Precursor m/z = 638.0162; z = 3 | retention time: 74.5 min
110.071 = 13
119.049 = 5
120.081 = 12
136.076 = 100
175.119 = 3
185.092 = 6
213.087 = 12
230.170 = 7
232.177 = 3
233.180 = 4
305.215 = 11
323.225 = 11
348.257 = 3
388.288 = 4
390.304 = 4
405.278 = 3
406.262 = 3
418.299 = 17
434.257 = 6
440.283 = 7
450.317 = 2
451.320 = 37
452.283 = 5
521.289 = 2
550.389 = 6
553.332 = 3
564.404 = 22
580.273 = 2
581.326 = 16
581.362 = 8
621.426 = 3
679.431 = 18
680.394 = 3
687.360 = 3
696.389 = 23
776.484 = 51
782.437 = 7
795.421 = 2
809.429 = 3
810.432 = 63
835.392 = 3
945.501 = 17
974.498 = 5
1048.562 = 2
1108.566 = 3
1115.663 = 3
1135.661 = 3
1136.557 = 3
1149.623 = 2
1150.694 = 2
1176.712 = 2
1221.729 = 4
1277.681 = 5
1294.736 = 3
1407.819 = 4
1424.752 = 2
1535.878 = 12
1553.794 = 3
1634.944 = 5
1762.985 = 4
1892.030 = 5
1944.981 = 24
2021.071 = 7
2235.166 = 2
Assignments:
451.320	y1 +K(tmtpro)
564.404	y2 +L
679.431	y3 +D
776.484	y4 +P
418.299	b1 +(tmtpro)-I
581.362	b2 +Y
696.389	b3 +D
810.432	b4 +N
1136.557	b6 +YY
390.304	a1
782.437	a4
1108.566	a6
185.092	internal-PD-CO
213.087	internal-PD
136.076	imm Y
305.215	cleaved tag
Best candidate: (tmtpro)-IYDNYYPDLK(tmtpro)
Confidence: high, 99%
Lower-ranked matches: -
Molecular formula: C78[13C]14H136N14[15N]4O25 | Mass error: -0.4 ppm | Matched intensity: 60% | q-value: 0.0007 | Residues the ladder does not order: none

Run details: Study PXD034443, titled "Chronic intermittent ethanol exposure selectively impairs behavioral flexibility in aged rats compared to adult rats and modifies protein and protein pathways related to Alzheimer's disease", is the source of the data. Sample origin: Rattus norvegicus. Sample details: material: hippocampus; time: aged (70 weeks old at start); tmt mix: ethanol gavage and water gavage rats; fraction: 4. The enzyme used for digestion was trypsin. Spectra were acquired on Q Exactive HF.